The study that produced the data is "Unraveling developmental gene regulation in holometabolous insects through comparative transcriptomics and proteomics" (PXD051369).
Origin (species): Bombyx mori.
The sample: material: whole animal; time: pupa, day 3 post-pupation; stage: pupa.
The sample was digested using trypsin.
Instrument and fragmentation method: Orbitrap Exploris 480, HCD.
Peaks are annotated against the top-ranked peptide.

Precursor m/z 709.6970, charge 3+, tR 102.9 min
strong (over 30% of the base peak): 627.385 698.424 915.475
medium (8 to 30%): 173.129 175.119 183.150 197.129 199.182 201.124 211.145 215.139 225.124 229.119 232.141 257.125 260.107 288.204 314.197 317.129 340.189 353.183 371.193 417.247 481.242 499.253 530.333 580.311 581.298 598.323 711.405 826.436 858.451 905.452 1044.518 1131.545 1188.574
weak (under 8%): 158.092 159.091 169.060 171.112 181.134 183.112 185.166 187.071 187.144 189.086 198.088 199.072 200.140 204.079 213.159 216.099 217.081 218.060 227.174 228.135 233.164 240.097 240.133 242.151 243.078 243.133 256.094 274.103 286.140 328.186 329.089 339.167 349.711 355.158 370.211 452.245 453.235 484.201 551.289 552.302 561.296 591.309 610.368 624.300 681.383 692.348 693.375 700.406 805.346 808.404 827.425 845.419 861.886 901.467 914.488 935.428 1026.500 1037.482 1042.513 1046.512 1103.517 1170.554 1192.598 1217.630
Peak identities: 175.119: y1 +R; 288.204: y2 +I; 417.247: y3 +E; 530.333: y4 +L; 627.385: y5 +P; 314.197: y5(2+); 698.424: y6 +A; 349.711: y6(2+); 858.451: y7 +C(cam); 915.475: y8 +G; 1044.518: y9 +E; 1131.545: y10 +S; 1188.574: y11 +G; 243.133: b2 +EL; 371.193: b3 +Q; 499.253: b4 +Q; 598.323: b5 +V; 711.405: b6 +I; 826.436: b7 +D; 158.092: y1-17; 1026.500: y9-18; 1170.554: y11-18; 225.124: b2-18; 353.183: b3-18; 481.242: b4-18; 580.311: b5-18; 581.298: b5-17; 215.139: a2; 169.060: internal EG-18; 171.112: internal LG; 183.150: internal PL-28; 185.166: internal VI-28; 187.071: internal EG; 189.086: internal SE-28; 199.072: internal SE-18; 200.140: internal QV-28; 201.124: internal ID-28; 211.145: internal PL; 213.159: internal VI; 217.081: internal SE; 218.060: internal GC(cam); 228.135: internal QV; 229.119: internal ID; 242.151: internal LQ; 256.094: internal GSE-18; 257.125: internal QQ; 274.103: internal GSE; 286.140: internal DLG; 328.186: internal VID; 340.189: internal PLE; 370.211: internal LQQ
Rank 1: ELQQVIDLGSEGC(cam)APLEIR - near certain, 99%
Chemical formula: C90H151N25O32S
Theoretical neutral mass: 2126.0678 Da
Precursor mass error: +0.7 ppm
Share of listed intensity explained: 70%
Cleavages seen: 17 of 18
Order taken from the database: E1-L2